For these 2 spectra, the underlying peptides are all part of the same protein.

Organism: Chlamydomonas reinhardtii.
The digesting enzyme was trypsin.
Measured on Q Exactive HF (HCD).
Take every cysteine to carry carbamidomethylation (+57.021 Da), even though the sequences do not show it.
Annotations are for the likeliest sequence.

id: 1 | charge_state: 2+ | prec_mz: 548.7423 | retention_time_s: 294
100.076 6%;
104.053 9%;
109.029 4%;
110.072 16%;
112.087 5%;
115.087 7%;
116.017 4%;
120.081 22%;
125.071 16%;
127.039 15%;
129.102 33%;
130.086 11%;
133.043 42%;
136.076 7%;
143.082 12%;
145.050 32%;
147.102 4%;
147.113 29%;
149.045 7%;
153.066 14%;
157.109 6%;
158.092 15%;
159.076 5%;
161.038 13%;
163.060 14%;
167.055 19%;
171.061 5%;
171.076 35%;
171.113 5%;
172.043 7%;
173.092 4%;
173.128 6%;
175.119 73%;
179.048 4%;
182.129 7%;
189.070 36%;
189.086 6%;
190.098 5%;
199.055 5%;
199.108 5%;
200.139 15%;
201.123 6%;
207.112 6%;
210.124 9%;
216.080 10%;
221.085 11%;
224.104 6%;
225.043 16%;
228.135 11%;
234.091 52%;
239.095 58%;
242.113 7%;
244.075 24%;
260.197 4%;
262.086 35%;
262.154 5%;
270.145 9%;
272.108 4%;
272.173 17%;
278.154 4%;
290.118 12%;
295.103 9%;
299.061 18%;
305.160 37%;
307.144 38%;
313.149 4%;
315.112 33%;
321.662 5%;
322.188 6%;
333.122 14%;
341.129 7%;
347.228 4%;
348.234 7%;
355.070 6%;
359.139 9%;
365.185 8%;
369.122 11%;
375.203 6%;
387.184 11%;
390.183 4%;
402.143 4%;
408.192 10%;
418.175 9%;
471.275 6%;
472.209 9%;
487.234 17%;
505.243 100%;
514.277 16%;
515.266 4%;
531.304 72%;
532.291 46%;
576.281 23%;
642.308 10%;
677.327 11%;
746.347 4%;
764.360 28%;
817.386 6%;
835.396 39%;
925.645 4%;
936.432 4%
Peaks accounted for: 147.113 [y1]; 307.144 [y2]; 408.192 [y3]; 505.243 [y4]; 576.281 [y5]; 677.327 [y6]; 764.360 [y7]; 835.396 [y8]; 262.086 [b2]; 333.122 [b3]; 129.102 [y1-H2O]; 130.086 [y1-NH3]; 290.118 [y2-NH3]; 390.183 [y3-H2O]; 487.234 [y4-H2O]; 746.347 [y7-H2O]; 817.386 [y8-H2O]; 244.075 [b2-H2O]; 315.112 [b3-H2O]; 402.143 [b4-H2O]; 133.043 [a1]; 234.091 [a2]; 270.145 [internal-TAP]; 341.129 [internal-PTC-H2O]; 359.139 [internal-PTC]
Candidate sequences:
* CTASTAPTCK - very strong, 99%

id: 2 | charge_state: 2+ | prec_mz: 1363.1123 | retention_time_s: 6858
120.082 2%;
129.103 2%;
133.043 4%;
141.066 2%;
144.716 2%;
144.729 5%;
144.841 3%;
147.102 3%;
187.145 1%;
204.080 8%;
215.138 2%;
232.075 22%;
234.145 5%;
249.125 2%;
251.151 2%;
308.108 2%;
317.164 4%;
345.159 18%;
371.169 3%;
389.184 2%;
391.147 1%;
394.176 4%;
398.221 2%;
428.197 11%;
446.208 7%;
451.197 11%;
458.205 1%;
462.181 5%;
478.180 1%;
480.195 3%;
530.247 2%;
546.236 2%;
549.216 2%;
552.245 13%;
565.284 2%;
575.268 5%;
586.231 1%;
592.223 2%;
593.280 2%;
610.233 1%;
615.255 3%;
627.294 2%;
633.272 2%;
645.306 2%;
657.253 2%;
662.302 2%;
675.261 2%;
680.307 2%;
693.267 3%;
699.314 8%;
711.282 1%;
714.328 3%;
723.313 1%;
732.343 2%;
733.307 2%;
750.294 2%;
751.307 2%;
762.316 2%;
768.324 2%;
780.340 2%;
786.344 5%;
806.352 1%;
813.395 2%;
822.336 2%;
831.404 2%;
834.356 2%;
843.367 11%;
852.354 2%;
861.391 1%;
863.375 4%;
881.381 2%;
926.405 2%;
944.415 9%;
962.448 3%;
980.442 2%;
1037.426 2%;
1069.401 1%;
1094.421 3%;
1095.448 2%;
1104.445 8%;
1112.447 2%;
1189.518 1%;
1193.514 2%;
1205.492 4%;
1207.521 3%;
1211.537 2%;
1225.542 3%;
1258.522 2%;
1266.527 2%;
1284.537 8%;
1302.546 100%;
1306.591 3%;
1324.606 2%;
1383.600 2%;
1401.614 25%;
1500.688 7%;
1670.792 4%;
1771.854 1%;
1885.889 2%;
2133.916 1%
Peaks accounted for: 234.145 [y2]; 394.176 [y3]; 451.197 [y4]; 552.245 [y5]; 699.314 [y6]; 786.344 [y7]; 843.367 [y8]; 944.415 [y9]; 1104.445 [y10]; 1205.492 [y11]; 1302.546 [y12]; 1401.614 [y13]; 1500.688 [y14]; 1670.792 [y16]; 1885.889 [y19]; 232.075 [b2]; 345.159 [b3]; 446.208 [b4]; 593.280 [b5]; 680.307 [b6]; 1112.447 [b11]; 1225.542 [b12]; 1324.606 [b13]; 129.103 [y1-H2O]; 926.405 [y9-H2O]; 1284.537 [y12-H2O]; 1383.600 [y13-H2O]; 428.197 [b4-H2O]; 575.268 [b5-H2O]; 662.302 [b6-H2O]; 822.336 [b7-H2O]; 1037.426 [b10-H2O]; 1207.521 [b12-H2O]; 1306.591 [b13-H2O]; 133.043 [a1]; 204.080 [a2]; 317.164 [a3]; 565.284 [a5]; 187.145 [internal-IT-CO]; 215.138 [internal-IT]; 249.125 [internal-TF]; 458.205 [internal-VPTC]; 120.082 [F immonium]
Candidate sequences:
* CAITFSCGGTGLVVPTCTGSFTGCSK - very strong, 99%

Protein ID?
Uncharacterized protein (CHLRE_09g392867v5, A0A2K3DCH9).